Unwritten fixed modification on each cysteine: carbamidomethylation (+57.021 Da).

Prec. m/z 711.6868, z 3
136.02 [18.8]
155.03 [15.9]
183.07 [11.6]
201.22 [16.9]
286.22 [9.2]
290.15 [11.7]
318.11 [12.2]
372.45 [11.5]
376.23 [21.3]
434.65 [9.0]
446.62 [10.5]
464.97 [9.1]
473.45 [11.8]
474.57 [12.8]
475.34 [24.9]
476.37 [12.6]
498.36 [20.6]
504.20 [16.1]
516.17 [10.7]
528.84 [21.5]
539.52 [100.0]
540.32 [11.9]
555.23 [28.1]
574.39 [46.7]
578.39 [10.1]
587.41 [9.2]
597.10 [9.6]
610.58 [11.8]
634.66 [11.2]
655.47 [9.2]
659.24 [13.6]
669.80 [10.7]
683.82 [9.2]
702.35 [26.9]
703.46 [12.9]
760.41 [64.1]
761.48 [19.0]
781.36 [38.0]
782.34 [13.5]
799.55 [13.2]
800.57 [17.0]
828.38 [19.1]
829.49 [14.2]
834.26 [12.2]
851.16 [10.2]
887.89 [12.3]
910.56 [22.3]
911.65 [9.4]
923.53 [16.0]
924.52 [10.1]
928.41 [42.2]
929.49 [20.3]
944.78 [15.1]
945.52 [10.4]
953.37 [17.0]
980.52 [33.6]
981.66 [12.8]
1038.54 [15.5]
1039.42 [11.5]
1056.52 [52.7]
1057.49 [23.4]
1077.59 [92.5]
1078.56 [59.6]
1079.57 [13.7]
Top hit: EVMRGPEEQPGYWVVTGAK
P(correct): 0.99
Other contenders: none
Formula: C95H145N25O29S
Share of listed intensity explained: 59%
Bond coverage: 9 of 18
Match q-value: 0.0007
Residues the ladder does not order: E1-R4, G5-E8, T16-K19
Explained peaks:
- y4, 376.23
- y5, 475.34
- y6, 574.39
- y7, 760.41
- y8, 923.53
- y9, 980.52
- y10, 1077.59
- y10 2+, 539.52
- b4, 516.17
- b8, 928.41
- b8 2+, 464.97
- b9, 1056.52
- b9 2+, 528.84
- b5-H2O, 555.23
- a2 or y2-NH3, 201.22
- y14 2+ or b7-H2O, 781.36
- immonium Y, 136.02
- y7 13C, 761.48
- y8 13C, 924.52
- b8 13C, 929.49
- y9 13C, 981.66
- b9 13C, 1057.49
- y10 13C, 1078.56

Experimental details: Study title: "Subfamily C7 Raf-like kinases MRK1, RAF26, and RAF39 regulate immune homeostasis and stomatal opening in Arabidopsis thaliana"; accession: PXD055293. Organism: Arabidopsis thaliana. Affinity proteomics to find proteins associated with the calcium-dependent protein kinase CPK28 in Arabidopsis. YFP-tagged CPK28 was immunoprecipitated from complementing transgenic lines and compared with control baits CPK5-YFP, NSL1-YFP and Lti6B-GFP across three independent experimental replicates. Experimental condition: extract: anti-GFP immunoprecipitation. Digestion of the proteins employed trypsin. Analysis was carried out on Orbitrap Fusion. Low-resolution MS/MS; allow 0.5 m/z on fragment masses.